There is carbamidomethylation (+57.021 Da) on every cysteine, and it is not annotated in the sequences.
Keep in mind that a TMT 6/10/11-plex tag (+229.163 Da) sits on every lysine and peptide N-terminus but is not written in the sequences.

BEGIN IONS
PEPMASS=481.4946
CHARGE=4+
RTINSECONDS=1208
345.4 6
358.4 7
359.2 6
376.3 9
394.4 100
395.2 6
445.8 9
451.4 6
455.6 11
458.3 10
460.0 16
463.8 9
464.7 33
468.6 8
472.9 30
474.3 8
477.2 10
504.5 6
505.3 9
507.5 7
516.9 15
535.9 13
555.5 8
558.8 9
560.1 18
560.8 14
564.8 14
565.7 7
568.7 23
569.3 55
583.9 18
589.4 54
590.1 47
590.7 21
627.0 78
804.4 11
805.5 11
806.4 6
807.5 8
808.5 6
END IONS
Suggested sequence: EGGSDLGMSGNSEPK [probable]
Molecular formula: C73[13C]8H133N19[15N]2O30S
Precursor mass error: +1.9 ppm
Matched intensity: 14%
Cleavages seen: 5 of 14
Protein: DNA mismatch repair protein Msh3 (MSH3, P20585)
Protein positions: 108-122
Species: Homo sapiens
Order not shown by the fragments: E1-S4, D5-L6, G7-M8, S9-G10, N11-P14
Assigned peaks:
* 376.3 = y1
* 472.9 = b3 or y2
* 474.3 = y7 2+
* 560.1 = b4
* 560.8 = b10 2+
* 568.7 = y9 2+

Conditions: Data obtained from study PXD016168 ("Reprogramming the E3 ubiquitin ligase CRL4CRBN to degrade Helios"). Taxon: Homo sapiens. Sample details: run type: fraction series; strain: Jurkat; material: cells; health: T-cell acute lymphoblastic leukemia cell line; time: 4 hours; tmt channels: vehicle (DMSO) x3, ALV1 1 µM, ALV2 1 µM; fraction: 2. Protease for the digest: trypsin. Note that the data were acquired on Orbitrap Fusion Lumos with CID fragmentation. Low-resolution MS/MS; allow 0.5 m/z on fragment masses.